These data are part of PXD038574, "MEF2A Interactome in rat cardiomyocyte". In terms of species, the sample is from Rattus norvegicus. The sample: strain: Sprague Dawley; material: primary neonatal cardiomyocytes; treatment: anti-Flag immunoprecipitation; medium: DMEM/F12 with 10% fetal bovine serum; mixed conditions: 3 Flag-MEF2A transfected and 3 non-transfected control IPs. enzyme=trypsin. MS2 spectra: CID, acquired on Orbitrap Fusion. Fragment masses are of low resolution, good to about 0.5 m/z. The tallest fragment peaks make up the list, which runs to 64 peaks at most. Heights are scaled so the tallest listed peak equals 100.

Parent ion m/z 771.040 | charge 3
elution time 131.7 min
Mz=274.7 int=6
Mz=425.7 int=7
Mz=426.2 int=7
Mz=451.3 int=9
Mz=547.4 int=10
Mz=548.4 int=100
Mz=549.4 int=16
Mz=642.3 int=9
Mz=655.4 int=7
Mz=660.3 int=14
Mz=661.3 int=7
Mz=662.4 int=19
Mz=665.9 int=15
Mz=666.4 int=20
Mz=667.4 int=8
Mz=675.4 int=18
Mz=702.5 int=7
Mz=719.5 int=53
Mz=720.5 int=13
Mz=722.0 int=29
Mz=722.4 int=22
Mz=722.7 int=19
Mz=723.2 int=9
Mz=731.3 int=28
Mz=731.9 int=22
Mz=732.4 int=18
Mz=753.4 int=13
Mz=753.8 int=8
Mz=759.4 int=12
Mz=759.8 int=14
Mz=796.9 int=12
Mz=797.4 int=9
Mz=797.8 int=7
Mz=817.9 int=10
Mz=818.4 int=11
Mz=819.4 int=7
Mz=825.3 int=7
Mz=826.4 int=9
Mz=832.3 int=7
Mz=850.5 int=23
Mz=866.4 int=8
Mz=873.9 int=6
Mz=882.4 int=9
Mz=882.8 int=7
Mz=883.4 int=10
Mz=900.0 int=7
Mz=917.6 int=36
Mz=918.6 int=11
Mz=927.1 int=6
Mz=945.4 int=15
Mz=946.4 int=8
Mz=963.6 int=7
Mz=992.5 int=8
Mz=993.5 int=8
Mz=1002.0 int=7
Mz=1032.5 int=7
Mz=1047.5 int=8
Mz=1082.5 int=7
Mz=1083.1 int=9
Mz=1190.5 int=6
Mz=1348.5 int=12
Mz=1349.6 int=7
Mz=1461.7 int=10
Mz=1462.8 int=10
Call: YFDSFGDLSSASAIMGNPK(+304.21)
Chance of being right: 0.99
Chemical formula: C96[13C]7H155N24[15N]O33S
Bonds covered: 13 of 18
Measured neutral mass: 2310.098 Da
Residues the ladder does not order: Y1-D3, G6-D7, S10-A11, S12-A13
Peak labels: 274.7 = y2++; 425.7 = y5++; 426.2 = b3; 451.3 = y1; 548.4 = y2; 549.4 = y2 M+1; 642.3 = b5-H2O; 660.3 = b5; 661.3 = b5 M+1; 662.4 = y3; 665.9 = b13-H2O++; 702.5 = y4-NH3; 719.5 = y4; 720.5 = y4 M+1; 722.4 = b14-H2O++; 731.3 = b14++; 796.9 = b15++; 825.3 = b16++; 826.4 = y14++; 832.3 = b7; 850.5 = y5; 882.4 = b17++; 900.0 = y15++; 945.4 = b8; 946.4 = b8 M+1; 963.6 = y6; 1032.5 = b9; 1190.5 = b11; 1348.5 = b13; 1349.6 = b13 M+1; 1461.7 = b14; 1462.8 = b14 M+1